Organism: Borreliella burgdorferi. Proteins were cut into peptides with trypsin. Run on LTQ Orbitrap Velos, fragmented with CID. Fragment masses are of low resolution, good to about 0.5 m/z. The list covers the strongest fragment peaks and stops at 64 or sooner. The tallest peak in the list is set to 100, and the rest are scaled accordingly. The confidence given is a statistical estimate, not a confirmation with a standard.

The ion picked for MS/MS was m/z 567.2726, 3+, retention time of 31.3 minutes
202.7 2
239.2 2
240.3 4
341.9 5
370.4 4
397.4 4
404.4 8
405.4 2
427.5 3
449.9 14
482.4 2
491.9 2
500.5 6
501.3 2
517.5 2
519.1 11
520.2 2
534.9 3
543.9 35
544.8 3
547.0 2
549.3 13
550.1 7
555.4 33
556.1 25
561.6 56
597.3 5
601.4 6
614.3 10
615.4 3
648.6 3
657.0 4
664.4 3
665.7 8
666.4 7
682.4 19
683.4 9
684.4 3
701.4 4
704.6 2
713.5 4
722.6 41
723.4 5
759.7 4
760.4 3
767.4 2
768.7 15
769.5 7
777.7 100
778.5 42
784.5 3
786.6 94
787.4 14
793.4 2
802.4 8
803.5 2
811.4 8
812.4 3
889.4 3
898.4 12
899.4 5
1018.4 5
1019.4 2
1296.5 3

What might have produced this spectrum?
KQIEDSTSEYDKEK
Confidence: firm, 99%
Also possible: none found

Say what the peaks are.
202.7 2 y3++
239.2 2 b2-H2O
240.3 4 unassigned
341.9 5 unassigned
370.4 4 unassigned
397.4 4 unassigned
404.4 8 y3
405.4 2 y3 isotope
427.5 3 unassigned
449.9 14 y7++
482.4 2 unassigned
491.9 2 unassigned
500.5 6 y8++
501.3 2 unassigned
517.5 2 unassigned
519.1 11 unassigned
520.2 2 unassigned
534.9 3 unassigned
543.9 35 y9++
544.8 3 unassigned
547.0 2 unassigned
549.3 13 unassigned
550.1 7 unassigned
555.4 33 unassigned
556.1 25 unassigned
561.6 56 p-H2O+++
597.3 5 b5-NH3
601.4 6 y10++
614.3 10 b5
615.4 3 b5 isotope
648.6 3 unassigned
657.0 4 unassigned
664.4 3 y5-H2O
665.7 8 y11++
666.4 7 unassigned
682.4 19 y5
683.4 9 unassigned
684.4 3 unassigned
701.4 4 b6
704.6 2 unassigned
713.5 4 unassigned
722.6 41 y12++
723.4 5 unassigned
759.7 4 unassigned
760.4 3 unassigned
767.4 2 unassigned
768.7 15 b13-H2O++ or b13-NH3++
769.5 7 unassigned
777.7 100 b13++
778.5 42 unassigned
784.5 3 b7-H2O
786.6 94 y13++
787.4 14 unassigned
793.4 2 y6-H2O
802.4 8 b7
803.5 2 b7 isotope
811.4 8 y6
812.4 3 y6 isotope
889.4 3 b8
898.4 12 y7
899.4 5 y7 isotope
1018.4 5 b9
1019.4 2 b9 isotope
1296.5 3 b11

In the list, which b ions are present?
b5, b6, b7, b8, b9, b11 and b13.

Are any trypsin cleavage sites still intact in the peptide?
2, C-terminal to K1 and K12.

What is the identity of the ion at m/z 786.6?
That peak, m/z 786.6, is y13++: the last 13 residues (QIEDSTSEYDKEK), charge 2+.